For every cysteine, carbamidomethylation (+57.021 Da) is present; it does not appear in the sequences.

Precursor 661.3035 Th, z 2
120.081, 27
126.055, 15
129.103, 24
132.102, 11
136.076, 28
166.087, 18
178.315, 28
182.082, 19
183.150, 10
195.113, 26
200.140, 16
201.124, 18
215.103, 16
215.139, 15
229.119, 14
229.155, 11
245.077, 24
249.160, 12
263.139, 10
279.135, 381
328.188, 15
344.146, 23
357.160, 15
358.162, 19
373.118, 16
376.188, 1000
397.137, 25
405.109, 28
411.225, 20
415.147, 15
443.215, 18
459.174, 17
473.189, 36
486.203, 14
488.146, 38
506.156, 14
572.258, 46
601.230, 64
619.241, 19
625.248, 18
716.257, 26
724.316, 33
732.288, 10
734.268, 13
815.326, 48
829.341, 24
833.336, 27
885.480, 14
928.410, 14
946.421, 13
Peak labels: y1 at 182.082; y2 at 279.135; y3 at 376.188; b2 at 215.103; b3 at 328.188; b4 at 443.215; b5 at 572.258; b6 at 732.288; b7 at 833.336; b8 at 946.421; b7-H2O at 815.326; b8-H2O at 928.410; int. PP at 195.113; int. DI-CO at 201.124; int. TI at 215.139; int. DI at 229.119; int. DE at 245.077; int. DID at 344.146; int. IDE at 358.162; int. DEC at 405.109; int. DIDE at 473.189; int. DECT at 506.156; immonium Y at 136.076
Proposed peptide: VDIDECTIPPY
Est. probability: 99%
Mods: only the fixed ones | Monoisotopic mass: 1320.5908 Da | Precursor mass error: +1.3 ppm | Matched intensity: 77% | Cleavages seen: 9 of 10 | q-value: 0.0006 | Precursor neutral mass: 1320.592 Da | Order not shown by the fragments: V1-D2

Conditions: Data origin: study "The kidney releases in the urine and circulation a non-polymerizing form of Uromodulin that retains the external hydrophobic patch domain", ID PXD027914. The sample material stems from Homo sapiens. The sample: method: Orbitrap Fusion Lumos, chymotrypsin digest, EThcD. Enzyme: chymotrypsin. Fragmentation by HCD.